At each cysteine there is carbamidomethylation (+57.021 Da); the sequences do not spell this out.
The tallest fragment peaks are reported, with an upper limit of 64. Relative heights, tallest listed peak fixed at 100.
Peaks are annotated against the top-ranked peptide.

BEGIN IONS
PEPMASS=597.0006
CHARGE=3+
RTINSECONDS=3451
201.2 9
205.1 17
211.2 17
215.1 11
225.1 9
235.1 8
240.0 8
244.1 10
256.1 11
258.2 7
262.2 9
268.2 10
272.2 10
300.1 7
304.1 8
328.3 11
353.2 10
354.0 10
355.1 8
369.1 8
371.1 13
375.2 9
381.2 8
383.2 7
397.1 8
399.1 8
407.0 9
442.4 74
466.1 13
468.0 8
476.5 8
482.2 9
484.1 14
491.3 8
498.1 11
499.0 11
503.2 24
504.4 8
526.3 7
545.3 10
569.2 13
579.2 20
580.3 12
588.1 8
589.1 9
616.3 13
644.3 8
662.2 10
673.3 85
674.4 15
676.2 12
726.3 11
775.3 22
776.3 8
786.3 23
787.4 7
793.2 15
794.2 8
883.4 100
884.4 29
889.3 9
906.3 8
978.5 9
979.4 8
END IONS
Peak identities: y2+ 262.2, y3+ 375.2, y4+ 503.2, y5+ 616.3, y6+ 673.3, y7+ 786.3, y8+ 883.4, y8++ 442.4, y9++ 499.0, b3+ 258.2, b6++ 304.1, b8+ 793.2, b8++ 397.1, b9+ 906.3, b7-H2O+ 676.2, b8-H2O+ 775.3, a6+ 579.2, y4+ isotope 504.4, y6+ isotope 674.4, b8-H2O+ isotope 776.3, y7+ isotope 787.4, b8+ isotope 794.2, y8+ isotope 884.4
Peptide call: LSGFDSSVLPIGIQLSR, probability 0.99
Mods: none; Chemical formula: C80H133N21O25; Intensity explained: 56%; Cleavages seen: 10 of 16; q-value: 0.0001; Taxon: Bacillus subtilis; Stretches of unproven order: L1-G3, F4-S6, S7-V8, S16-R17

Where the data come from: Sample organism: Bacillus subtilis subsp. subtilis NCIB 3610 = ATCC 6051 = DSM 10. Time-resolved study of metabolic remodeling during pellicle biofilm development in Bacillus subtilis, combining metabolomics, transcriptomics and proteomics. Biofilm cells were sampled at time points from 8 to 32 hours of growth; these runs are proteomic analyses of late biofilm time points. Sample conditions: strain: NCIB 3610; material: pellicle biofilm cells; time: 28 h. Enzyme: trypsin. Fragmentation = HCD. Fragment tolerance: 0.5 m/z.